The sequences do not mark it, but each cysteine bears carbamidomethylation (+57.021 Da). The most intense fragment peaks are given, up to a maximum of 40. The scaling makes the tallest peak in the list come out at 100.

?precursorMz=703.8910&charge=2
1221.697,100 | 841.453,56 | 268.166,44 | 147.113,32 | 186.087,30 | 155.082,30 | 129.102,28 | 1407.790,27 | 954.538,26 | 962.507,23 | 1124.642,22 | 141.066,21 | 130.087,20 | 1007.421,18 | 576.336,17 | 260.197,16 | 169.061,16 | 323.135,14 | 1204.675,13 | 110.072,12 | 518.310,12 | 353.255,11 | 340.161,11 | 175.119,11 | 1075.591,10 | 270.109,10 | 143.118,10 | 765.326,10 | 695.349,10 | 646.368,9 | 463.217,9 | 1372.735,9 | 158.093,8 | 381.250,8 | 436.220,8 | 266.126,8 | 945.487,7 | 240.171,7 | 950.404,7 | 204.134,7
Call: ANPGLLHQTTNLK
Estimated probability: 99%
Mods: none
Monoisotopic mass: 1405.7678 Da
Precursor mass error: -0.2 ppm
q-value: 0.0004
Observed mass: 1405.767 Da
Order taken from the database: A1-N2, H7-Q8, T9-N11
Labelled peaks:
1221.697 → y11
841.453 → y7
268.166 → internal PGL
147.113 → y1
186.087 → b2
155.082 → internal PG
129.102 → y1-H2O
954.538 → y8
1124.642 → y10
130.087 → y1-NH3
576.336 → y5
260.197 → y2
169.061 → b2-NH3
323.135 → b4-NH3
1204.675 → y11-NH3
110.072 → immonium H
518.310 → internal PGLLH
340.161 → b4
646.368 → internal PGLLHQ
158.093 → a2
381.250 → internal PGLL
436.220 → b5-NH3
266.126 → internal HQ

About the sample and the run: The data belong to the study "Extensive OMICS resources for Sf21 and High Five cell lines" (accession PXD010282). Species in the dataset: Spodoptera frugiperda and Trichoplusia ni. Recorded for this sample: strain: Sf21; material: cells; extract: tryptic peptides, high pH reversed-phase prefractionated; method: MaxQuant Andromeda peak list, HCD FTMS. Proteolysis was carried out with trypsin. Multiply charged fragments may be listed at their singly charged m/z, since the data were charge-deconvoluted.